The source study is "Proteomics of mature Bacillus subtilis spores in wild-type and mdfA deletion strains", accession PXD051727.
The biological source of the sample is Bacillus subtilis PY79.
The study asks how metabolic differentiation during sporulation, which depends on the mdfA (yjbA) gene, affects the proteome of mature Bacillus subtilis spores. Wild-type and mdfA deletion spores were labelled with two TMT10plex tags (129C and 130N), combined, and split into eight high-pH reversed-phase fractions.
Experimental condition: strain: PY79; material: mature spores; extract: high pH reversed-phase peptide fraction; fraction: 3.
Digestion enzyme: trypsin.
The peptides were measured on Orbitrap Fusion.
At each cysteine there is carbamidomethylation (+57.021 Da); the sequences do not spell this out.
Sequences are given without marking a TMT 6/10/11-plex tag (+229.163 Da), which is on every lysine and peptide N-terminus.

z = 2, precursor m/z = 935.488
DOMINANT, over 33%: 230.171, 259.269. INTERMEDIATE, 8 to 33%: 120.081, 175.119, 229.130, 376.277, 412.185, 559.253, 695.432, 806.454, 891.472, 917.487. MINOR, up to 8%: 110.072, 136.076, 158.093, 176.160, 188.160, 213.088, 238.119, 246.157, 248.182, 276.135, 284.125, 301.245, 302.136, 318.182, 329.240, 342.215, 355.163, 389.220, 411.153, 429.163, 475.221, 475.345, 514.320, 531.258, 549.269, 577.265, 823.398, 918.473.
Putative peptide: VANVTAFDETFEAAR
Estimated confidence: very likely, 90%
Modified residues: only the fixed ones
Formula: C80[13C]4H129N20[15N]O27
Bonds covered: 5 of 14
Source protein: Phosphoribosylamine--glycine ligase (purD, P12039)
Position in protein: 377-391
Observed mass: 1868.961 Da
Residues whose order the peaks leave open: A2-N3, V4-D8, E9-A13
What each peak is: 120.08 imm. F; 158.09 y1-17; 175.12 y1; 229.13 y2-17; 230.17 whole tag; 246.16 y2; 301.25 a1; 329.24 b1; 514.32 b3; 823.40 y7